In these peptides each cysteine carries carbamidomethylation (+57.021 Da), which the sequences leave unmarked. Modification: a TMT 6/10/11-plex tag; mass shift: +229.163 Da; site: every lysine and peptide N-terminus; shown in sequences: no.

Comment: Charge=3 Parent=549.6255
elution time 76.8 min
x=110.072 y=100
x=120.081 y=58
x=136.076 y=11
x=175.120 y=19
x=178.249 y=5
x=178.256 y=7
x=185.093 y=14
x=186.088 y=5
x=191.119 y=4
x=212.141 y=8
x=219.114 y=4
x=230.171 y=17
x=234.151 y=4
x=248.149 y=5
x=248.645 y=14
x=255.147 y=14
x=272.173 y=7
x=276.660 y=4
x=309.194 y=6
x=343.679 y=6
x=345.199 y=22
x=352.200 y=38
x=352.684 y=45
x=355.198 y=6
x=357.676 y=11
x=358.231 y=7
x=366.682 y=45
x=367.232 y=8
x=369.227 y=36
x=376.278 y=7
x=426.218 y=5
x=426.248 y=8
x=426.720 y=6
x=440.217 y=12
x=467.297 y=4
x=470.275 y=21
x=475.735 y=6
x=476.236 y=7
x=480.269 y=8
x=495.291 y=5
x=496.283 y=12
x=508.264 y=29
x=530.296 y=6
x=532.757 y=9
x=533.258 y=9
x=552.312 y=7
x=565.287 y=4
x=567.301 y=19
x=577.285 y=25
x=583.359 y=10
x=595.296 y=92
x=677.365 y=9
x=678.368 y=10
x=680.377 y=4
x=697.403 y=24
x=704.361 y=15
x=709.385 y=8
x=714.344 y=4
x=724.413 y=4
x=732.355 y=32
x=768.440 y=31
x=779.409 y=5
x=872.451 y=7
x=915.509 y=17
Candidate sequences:
1. DYSHFANLTPPR - 0.99
Modified residues: only the fixed ones
Molecular formula: C72[13C]4H112N19[15N]O21
Explained intensity: 76%
Backbone bonds with an ion: 11 of 11
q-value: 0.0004
From protein: Pyruvate phosphate dikinase PEP/pyruvate-binding (Dhaf_3294, B8G2G2)
Protein positions: 703-714
Precursor neutral mass: 1645.855 Da
Order not fixed by the main ion series: none
Assignments:
m/z 110.072: imm. H
m/z 120.081: imm. F
m/z 136.076: imm. Y
m/z 175.120: y1
m/z 186.088: AN internal
m/z 191.119: FA-CO internal
m/z 219.114: FA internal
m/z 230.171: intact tag
m/z 255.147: y2-NH3
m/z 272.173: y2
m/z 345.199: b1
m/z 352.200: y3-NH3
m/z 357.676: b4-H2O(2+)
m/z 366.682: b4(2+)
m/z 369.227: y3
m/z 440.217: b5(2+)
m/z 470.275: y4
m/z 475.735: b6(2+)
m/z 476.236: b6(2+)+i
m/z 480.269: a2
m/z 508.264: b2
m/z 532.757: b7(2+)
m/z 533.258: b7(2+)+i
m/z 567.301: a3
m/z 577.285: b3-H2O
m/z 583.359: y5
m/z 595.296: b3
m/z 680.377: y6-NH3
m/z 697.403: y6
m/z 704.361: a4
m/z 714.344: b4-H2O
m/z 732.355: b4
m/z 768.440: y7
m/z 915.509: y8

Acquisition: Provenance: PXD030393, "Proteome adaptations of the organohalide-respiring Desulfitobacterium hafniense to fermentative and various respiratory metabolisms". Sample origin: Desulfitobacterium hafniense DCB-2. Sample conditions: strain: DCB-2; material: cells; extract: OFF-Gel peptide fraction; fraction: 09. Proteins were digested with trypsin. How were the spectra acquired? On Orbitrap Fusion Lumos, using HCD.